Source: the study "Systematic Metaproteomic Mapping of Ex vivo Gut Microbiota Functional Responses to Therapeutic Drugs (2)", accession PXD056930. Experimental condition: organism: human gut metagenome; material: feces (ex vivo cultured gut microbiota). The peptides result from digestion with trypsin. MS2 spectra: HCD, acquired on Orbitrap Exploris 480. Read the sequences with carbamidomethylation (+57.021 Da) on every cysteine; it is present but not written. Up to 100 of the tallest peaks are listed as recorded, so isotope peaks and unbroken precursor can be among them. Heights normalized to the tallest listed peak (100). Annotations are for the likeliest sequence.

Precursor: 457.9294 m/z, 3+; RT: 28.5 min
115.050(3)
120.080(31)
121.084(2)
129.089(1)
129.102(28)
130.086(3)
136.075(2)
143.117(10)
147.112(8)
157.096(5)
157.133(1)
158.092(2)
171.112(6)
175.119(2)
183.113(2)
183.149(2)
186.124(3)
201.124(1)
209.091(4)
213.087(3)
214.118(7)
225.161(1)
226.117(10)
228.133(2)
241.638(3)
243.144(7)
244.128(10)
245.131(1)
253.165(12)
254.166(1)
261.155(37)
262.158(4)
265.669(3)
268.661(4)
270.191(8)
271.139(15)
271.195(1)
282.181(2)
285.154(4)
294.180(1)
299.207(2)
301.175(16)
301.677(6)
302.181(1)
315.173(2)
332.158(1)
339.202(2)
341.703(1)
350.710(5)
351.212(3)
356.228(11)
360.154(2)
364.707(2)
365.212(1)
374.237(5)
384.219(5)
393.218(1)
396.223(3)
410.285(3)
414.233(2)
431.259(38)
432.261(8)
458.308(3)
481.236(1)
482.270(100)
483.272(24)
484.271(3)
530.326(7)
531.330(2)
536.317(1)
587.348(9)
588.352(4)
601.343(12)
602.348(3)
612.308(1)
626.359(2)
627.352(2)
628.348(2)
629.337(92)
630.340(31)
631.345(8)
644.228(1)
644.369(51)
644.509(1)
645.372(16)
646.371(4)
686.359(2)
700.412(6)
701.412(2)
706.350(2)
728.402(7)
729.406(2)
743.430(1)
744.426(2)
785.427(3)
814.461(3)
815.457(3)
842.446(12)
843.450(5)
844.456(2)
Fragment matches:
147.112  y1 +K
261.155  y2 +N
374.237  y3 +I
431.259  y4 +G
530.326  y5 +V
265.669  y5^2
587.348  y6 +G
294.180  y6^2
644.369  y7 +G
743.430  y8 +V
270.191  b2 +IR
482.270  b4 +PD
241.638  b4^2
629.337  b5 +F
315.173  b5^2
728.402  b6 +V
364.707  b6^2
785.427  b7 +G
393.218  b7^2
842.446  b8 +G
129.102  y1-18
130.086  y1-17
243.144  y2-18
244.128  y2-17
356.228  y3-18
414.233  y4-17
253.165  b2-17
175.119  b3-18^2
612.308  b5-17
601.343  a5
700.412  a6
115.050  internal GG
143.117  internal GI-28
157.096  internal VG
171.112  internal GI
213.087  internal PD
214.118  internal VGG
228.133  internal IN
271.139  internal GGVG
285.154  internal GIN
360.154  internal PDF
384.219  internal VGIN
120.080  imm F
121.084  imm F iso1
245.131  y2-17 iso1
254.166  b2-17 iso1
262.158  y2 iso1
271.195  b2 iso1
365.212  b6^2 iso1
432.261  y4 iso1
483.272  b4 iso1
531.330  y5 iso1
588.352  y6 iso1
602.348  a5 iso1
630.340  b5 iso1
631.345  b5 iso2
645.372  y7 iso1
646.371  y7 iso2
701.412  a6 iso1
729.406  b6 iso1
843.450  b8 iso1
844.456  b8 iso2
Best candidate: IRPDFVGGVGINK - very strong
Bonds covered: 10 of 12 | Neutral mass: 1370.766 Da | Residues the ladder does not order: I1-R2, P3-D4